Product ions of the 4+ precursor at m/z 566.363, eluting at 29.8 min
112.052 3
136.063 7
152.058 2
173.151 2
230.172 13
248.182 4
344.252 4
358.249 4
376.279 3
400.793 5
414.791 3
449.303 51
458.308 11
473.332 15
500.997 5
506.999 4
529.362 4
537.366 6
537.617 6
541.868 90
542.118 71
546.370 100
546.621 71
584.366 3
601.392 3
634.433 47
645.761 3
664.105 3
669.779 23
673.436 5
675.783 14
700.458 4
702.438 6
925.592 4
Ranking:
1. [+229.1629]-AGK[+229.1629]LS[+79.9663]PLK[+229.1629]VQPK[+229.1629], probability 0.99
PTMs: a TMT 6/10/11-plex tag on the N-terminus, a TMT 6/10/11-plex tag on K3, phosphorylation on S5, a TMT 6/10/11-plex tag on K8 and a TMT 6/10/11-plex tag on K12
Share of listed intensity explained: 52%
Backbone bonds with an ion: 8 of 11
Protein match: Iron-responsive element-binding protein 2 (IREB2, P48200)
Location: 153-164
Taxon: Homo sapiens
Order not shown by the fragments: A1-K3, P6-L7
Assigned peaks: 230.17 is tag ion; 358.25 is b3 2+; 376.28 is y1; 414.79 is b4 2+; 449.30 is b5-H3PO4 2+; 473.33 is y2; 529.36 is y5 2+; 541.87 is precursor-H3PO4 4+; 542.12 is precursor-H3PO4 4+ 13C; 584.37 is y3-NH3; 601.39 is y3; 634.43 is y7 2+; 700.46 is y4

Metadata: The sample under study is from Homo sapiens. H1155 cells treated 3 h with 1 µM drug or DMSO; TMT 6-plex labelling, basic pH reversed-phase fractionation into 12 fractions, IMAC phosphopeptide enrichment; nano C18 LC, 120 min gradient, Q Exactive Plus data-dependent MS/MS. Recorded for this sample: strain: NCI-H1155; material: cells; health: lung cancer cell line; dose: 1 µM; time: 3 h; extract: IMAC phosphopeptide enrichment; tmt channels: DMSO vehicle, foretinib, cabozantinib (duplicates each). Digestion: trypsin.